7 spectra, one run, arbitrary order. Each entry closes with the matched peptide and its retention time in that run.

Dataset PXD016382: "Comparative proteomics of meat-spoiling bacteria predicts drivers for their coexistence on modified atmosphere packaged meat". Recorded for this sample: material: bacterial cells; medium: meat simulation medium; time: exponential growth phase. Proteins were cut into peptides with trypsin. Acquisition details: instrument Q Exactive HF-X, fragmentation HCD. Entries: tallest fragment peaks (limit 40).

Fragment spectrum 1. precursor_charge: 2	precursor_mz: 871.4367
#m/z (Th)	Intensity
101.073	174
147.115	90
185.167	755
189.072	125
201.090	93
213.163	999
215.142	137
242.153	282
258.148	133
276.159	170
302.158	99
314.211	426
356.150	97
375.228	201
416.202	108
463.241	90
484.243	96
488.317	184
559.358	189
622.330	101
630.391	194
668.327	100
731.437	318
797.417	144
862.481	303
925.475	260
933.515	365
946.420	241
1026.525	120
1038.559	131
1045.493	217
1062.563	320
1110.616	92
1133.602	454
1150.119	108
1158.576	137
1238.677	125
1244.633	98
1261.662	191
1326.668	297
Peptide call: MGLNPALVYDMYAQR
Confidence in the match: 99%
Identified fragments: 101.073 Imm-Q, 189.072 b2, 302.158 b3, 416.202 b4, 668.327 y5, 946.420 y7, 1045.493 y8, 1158.576 y9, 1326.668 y11
Apparently also in the isolation window: VLTPEEKAELQIQAEAMTAALVEK, 3+, precursor 871.48. Ions: 147.115 y1, 213.163 b2, 276.159 y2, 314.211 b3, 375.228 y3, 488.317 y4, 630.391 y6, 731.437 y7, 862.481 y8, 933.515 y9, 1062.563 y10, 1110.616 b10, 1133.602 y11, 1238.677 b11, 1261.662 y12
Retention time: 58.5 min

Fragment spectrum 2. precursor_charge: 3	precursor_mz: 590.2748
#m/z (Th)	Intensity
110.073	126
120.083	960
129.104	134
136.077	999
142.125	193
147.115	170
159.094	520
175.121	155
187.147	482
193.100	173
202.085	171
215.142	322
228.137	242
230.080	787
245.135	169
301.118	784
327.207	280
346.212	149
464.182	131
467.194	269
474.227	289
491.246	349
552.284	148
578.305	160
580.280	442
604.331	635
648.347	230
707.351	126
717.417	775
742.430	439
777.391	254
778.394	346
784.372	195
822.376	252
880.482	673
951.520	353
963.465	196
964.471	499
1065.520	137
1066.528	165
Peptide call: HVDDIFGYDETMAQK
Confidence in the match: 99%
Identified fragments: 110.073 Imm-H, 120.083 Imm-F, 129.104 y1-H2O, 136.077 Imm-Y, 147.115 y1, 346.212 y3, 467.194 b4, 474.227 b8++, 552.284 a5, 578.305 y5, 580.280 b5, 707.351 y6, 784.372 b7, 822.376 y7
Apparently also in the isolation window: NDAYLINMAR, 2+, precursor 590.80. Ions: 175.121 y1, 230.080 b2, 301.118 b3, 464.182 b4, 491.246 y4, 604.331 y5, 717.417 y6, 880.482 y7, 951.520 y8
Retention time: 46.8 min

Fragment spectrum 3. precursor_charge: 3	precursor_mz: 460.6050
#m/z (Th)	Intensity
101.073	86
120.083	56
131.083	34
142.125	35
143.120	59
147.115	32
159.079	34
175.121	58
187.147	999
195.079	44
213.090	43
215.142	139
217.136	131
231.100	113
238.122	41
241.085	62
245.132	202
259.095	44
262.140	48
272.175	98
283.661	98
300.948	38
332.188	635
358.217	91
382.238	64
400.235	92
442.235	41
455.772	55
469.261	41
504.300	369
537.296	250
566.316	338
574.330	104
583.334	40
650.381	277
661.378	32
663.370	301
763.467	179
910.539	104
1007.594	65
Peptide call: TLGTPFIIHQPR
Confidence in the match: 99%
Identified fragments: 101.073 Imm-Q, 120.083 Imm-F, 131.083 GT-CO internal, 159.079 GT internal, 175.121 y1, 187.147 a2, 215.142 b2, 217.136 PF-CO internal, 245.132 PF internal, 272.175 y2, 358.217 PFI internal, 382.238 y6++, 400.235 y3, 455.772 y7++, 504.300 y8++, 537.296 y4, 574.330 y10-H2O++, 583.334 y10++, 650.381 y5, 763.467 y6, 910.539 y7, 1007.594 y8
Retention time: 46.2 min

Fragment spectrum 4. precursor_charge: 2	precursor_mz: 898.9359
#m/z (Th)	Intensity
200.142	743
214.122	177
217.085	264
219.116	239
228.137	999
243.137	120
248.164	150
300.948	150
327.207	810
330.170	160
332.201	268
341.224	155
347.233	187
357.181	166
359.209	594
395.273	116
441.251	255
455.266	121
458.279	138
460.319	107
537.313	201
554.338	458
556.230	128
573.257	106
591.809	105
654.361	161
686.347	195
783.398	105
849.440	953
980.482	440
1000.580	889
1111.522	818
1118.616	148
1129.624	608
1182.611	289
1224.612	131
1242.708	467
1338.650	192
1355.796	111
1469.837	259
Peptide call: SELENIMMPYMVPSR
Confidence in the match: 99%
Identified fragments: 217.085 b2, 330.170 b3, 357.181 LEN internal, 359.209 y3, 441.251 y4-NH3, 458.279 y4, 556.230 b5-NH3, 573.257 b5, 686.347 b6, 849.440 y7, 980.482 y8, 1111.522 y9, 1224.612 y10, 1338.650 y11
Retention time: 59.2 min

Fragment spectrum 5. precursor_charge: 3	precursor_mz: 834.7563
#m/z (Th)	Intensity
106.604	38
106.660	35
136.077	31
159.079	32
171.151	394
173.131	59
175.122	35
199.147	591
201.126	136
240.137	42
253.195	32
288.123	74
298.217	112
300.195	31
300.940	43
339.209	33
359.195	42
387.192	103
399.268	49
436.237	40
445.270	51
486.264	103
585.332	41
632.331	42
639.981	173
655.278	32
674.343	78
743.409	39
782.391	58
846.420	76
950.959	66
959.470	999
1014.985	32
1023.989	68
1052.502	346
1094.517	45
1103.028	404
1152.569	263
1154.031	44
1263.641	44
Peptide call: VVVTGEPEQANDVLYVDNDNRR
Confidence in the match: 99%
Identified fragments: 136.077 Imm-Y, 159.079 TG internal, 171.151 a2, 173.131 VT-CO internal, 175.122 y1, 199.147 b2, 201.126 VT internal, 288.123 TGE internal, 298.217 b3, 300.195 VVT internal, 387.192 VTGE internal, 399.268 b4, 445.270 y3, 585.332 b6, 632.331 y10++, 655.278 PEQAND internal, 674.343 y5, 782.391 y13++, 846.420 y14++, 950.959 y16-NH3++, 959.470 y16++, 1014.985 y17-H2O++, 1023.989 y17++, 1052.502 y18++, 1094.517 y19-NH3++, 1103.028 y19++, 1152.569 y20++
Retention time: 43.7 min

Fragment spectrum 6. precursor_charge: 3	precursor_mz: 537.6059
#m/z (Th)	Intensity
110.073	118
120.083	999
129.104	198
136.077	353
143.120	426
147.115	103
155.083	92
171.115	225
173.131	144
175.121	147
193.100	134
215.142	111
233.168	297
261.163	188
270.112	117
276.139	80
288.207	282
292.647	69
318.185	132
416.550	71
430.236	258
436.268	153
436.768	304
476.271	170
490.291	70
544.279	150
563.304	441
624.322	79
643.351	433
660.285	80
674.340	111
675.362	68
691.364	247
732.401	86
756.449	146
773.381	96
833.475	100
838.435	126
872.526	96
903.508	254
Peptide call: GKNNDMLFQSGMIR
Confidence in the match: 99%
Identified fragments: 120.083 Imm-F, 175.121 y1, 288.207 y2, 476.271 y4, 563.304 y5, 660.285 b6, 674.340 y6-NH3, 691.364 y6, 838.435 y7
Retention time: 46.2 min

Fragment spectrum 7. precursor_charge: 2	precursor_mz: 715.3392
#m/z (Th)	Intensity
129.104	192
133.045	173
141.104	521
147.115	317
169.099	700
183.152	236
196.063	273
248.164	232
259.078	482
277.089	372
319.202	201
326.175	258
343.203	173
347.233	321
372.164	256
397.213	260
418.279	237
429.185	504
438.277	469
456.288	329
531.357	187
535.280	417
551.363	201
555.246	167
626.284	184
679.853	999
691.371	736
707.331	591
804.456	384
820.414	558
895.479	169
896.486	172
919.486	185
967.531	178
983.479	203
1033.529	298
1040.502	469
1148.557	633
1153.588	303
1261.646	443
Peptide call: EM(+15.99)LGYLSSDEAAK
Confidence in the match: 99%
Identified fragments: 129.104 y1-H2O, 147.115 y1, 259.078 b2-H2O, 277.089 b2, 326.175 b3-CH4SO, 372.164 b3-H2O, 429.185 b4-H2O, 707.331 y7, 820.414 y8, 983.479 y9, 1040.502 y10, 1153.588 y11
Apparently also in the isolation window: APLDNDIGVSEATK, 2+, precursor 715.37. Ions: 169.099 b2, 248.164 y2, 319.202 y3, 397.213 b4, 535.280 y5, 626.284 b6, 691.371 y7, 804.456 y8, 919.486 y9, 1033.529 y10, 1148.557 y11, 1261.646 y12
Retention time: 39.9 min